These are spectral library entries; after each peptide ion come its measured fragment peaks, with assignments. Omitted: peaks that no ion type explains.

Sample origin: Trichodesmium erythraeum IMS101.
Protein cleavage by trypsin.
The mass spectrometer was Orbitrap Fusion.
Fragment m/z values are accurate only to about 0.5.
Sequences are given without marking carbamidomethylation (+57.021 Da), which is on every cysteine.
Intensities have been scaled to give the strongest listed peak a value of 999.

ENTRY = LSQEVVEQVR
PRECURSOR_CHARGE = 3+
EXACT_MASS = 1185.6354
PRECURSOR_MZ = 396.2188
175.1:460 "y1"; 183.1:130 "b2-H2O"; 201.1:314 "b2"; 274.1:514 "y2"; 384.2:170 "y3-H2O or b7-H2O^2"
402.2:298 "y3"; 458.2:286 "b4"; 531.3:999 "y4"; 557.2:148 "b5"; 630.3:299 "y5"
729.4:145 "y6"; 858.5:139 "y7"
Reliability: 99%

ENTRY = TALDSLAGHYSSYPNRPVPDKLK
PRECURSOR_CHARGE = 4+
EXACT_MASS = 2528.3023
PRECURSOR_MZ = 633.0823
129.1:358 "y1-H2O"; 136.0:273 "imm(Y)"; 145.1:999 "a2"; 147.1:320 "y1"; 173.1:980 "b2"
260.2:250 "y2"; 388.2:261 "y3"; 401.2:182 "b4"; 600.3:407 "y5"; 711.4:214 "b8-H2O"
749.1:832 "y20^3"; 751.4:436 "y13^2"; 786.7:505 "y21^3"; 832.9:554 "y14^2"; 929.9:486 "y16^2"
964.9:230 "y17^2"; 1163.7:205 "y10"
Reliability: 99%

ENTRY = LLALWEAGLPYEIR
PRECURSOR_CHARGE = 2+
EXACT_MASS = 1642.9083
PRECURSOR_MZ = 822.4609
136.1:157 "imm(Y)"; 159.1:165 "imm(W)"; 175.1:238 "y1"; 199.2:430 "a2"; 227.1:615 "b2"
288.2:255 "y2"; 298.2:747 "b3"; 383.3:147 "a4"; 400.2:154 "y3-NH3"; 597.3:235 "b5"
677.3:813 "y5"; 790.4:175 "y6"; 829.4:145 "y7-H2O"; 847.4:699 "y7"; 848.4:356 "y7+i"
918.5:849 "y8"; 919.4:328 "y8+i"; 1047.5:887 "y9"; 1048.5:504 "y9+i"; 1233.6:999 "y10"
1346.7:127 "y11"
Reliability: 99%

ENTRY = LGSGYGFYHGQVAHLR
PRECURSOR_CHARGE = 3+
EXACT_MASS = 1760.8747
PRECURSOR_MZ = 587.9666
136.1:326 "imm(Y)"; 143.1:180 "a2"; 171.1:183 "b2"; 175.2:354 "y1"; 425.2:181 "y3"
459.3:334 "y8^2"; 496.2:196 "y4"; 540.8:196 "y9^2"; 595.3:230 "y5"; 614.3:120 "y10^2"
643.3:375 "y11^2"; 723.4:234 "y6"; 753.3:324 "y13^2"; 780.5:999 "y7"; 781.4:480 "y7+i"
796.8:334 "y14^2"; 825.4:435 "y15^2"; 917.5:378 "y8"; 918.5:236 "y8+i"; 1080.5:135 "y9"
Reliability: 99%